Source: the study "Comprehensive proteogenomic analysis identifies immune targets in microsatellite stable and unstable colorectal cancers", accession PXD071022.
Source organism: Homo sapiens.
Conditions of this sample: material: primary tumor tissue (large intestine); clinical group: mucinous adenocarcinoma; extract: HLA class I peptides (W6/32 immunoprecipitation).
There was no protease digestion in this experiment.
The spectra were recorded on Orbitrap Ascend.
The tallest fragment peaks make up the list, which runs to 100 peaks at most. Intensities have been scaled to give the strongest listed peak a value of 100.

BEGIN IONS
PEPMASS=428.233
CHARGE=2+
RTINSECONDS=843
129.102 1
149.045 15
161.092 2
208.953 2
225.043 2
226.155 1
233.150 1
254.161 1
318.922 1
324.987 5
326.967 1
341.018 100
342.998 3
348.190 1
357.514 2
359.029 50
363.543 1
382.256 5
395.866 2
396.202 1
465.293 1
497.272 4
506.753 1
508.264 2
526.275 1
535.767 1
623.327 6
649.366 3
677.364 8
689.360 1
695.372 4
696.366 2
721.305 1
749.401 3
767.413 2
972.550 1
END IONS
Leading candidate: APKAEPTAA, moderate
Measured neutral mass: 854.451 Da
Peak annotations: 161.092: y2 | 348.190: b7++ | 497.272: b5 | 677.364: b7-H2O | 695.372: b7